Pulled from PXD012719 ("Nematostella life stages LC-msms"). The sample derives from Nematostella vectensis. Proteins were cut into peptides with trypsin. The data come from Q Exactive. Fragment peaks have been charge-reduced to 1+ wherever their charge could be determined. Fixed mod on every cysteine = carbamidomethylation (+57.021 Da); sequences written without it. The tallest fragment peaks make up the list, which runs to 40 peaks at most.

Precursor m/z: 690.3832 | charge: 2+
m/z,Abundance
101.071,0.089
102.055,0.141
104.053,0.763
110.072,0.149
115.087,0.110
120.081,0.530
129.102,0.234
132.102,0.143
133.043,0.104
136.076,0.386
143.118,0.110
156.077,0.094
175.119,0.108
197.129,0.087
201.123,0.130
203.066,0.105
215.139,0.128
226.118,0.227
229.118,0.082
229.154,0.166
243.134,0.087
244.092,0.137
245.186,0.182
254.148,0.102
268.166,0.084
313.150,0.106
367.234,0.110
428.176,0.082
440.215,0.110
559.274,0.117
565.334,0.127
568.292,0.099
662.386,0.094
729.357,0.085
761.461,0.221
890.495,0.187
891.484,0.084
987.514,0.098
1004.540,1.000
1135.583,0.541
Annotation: [(132.102, "y1"), (245.186, "y2"), (197.129, "b2"), (254.148, "b3"), (367.234, "b4"), (565.334, "b6"), (662.386, "b7"), (761.461, "b8"), (890.495, "b9"), (1004.540, "b10"), (1135.583, "b11"), (987.514, "b10-NH3"), (201.123, "int. VE-CO"), (229.118, "int. VE"), (244.092, "int. EN"), (268.166, "int. PGL"), (440.215, "int. PVEN"), (102.055, "imm E"), (104.053, "imm M")]
Candidate peptides:
1) VPGLPTPVENMIL: very strong
PTMs: none
Formula: C63H106N14O18S
Monoisotopic mass: 1378.7530 Da
Explained intensity: 58%
Source protein: MPN domain-containing protein (NEMVEDRAFT_v1g185061, A7S335)